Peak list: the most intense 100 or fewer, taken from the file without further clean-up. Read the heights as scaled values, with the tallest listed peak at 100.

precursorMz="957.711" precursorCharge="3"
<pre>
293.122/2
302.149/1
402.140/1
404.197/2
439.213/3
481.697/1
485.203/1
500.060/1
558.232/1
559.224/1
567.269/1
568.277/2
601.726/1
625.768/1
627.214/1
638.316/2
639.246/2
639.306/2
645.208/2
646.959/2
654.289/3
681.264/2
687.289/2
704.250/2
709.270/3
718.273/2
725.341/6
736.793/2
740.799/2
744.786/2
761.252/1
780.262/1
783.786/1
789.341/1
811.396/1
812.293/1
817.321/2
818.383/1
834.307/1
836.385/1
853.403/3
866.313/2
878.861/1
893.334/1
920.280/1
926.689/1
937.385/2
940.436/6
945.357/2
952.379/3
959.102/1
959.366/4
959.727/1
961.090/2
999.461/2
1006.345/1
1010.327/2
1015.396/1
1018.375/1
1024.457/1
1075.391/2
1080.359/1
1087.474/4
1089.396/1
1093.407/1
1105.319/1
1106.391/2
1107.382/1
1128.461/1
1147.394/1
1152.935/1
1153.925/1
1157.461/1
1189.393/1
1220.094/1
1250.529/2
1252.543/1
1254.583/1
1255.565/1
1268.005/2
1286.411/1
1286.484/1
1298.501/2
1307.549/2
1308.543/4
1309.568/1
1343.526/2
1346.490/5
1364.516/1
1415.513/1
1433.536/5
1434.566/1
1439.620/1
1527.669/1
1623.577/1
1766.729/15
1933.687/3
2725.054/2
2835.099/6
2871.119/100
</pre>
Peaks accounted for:
mz,ion
2871.119,parent
1766.729,y16
725.341,y6
940.436,y8
1433.536,b13
1346.490,b12
1087.474,y9
654.289,y11 2+
853.403,y7
439.213,y3
687.289,b6
638.316,y5
2725.054,b24
945.357,b8
1343.526,y23 2+
1298.501,b23 2+
1307.549,y11
1250.529,y10
1157.461,y20 2+
558.232,b5
601.726,b10 2+
625.768,y10 2+
1152.935,b21 2+
567.269,y4
1415.513,b13-H2O
836.385,y7-NH3
Match: GKDPC[+57.0215]EEEC[+57.0215]PGSSMGYM[+15.9949]SQSAQYEK (99%)
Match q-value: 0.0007

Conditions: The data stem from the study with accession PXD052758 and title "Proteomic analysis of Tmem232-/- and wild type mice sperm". In terms of species, the sample is from Mus musculus. The sample: material: sperm from caudal epididymis; time: 8 weeks old; multiplexed genotypes: Tmem232 knockout and wild type. The proteins were cleaved with trypsin. Recorded on timsTOF Pro. Multiply charged fragments may be listed at their singly charged m/z, since the data were charge-deconvoluted.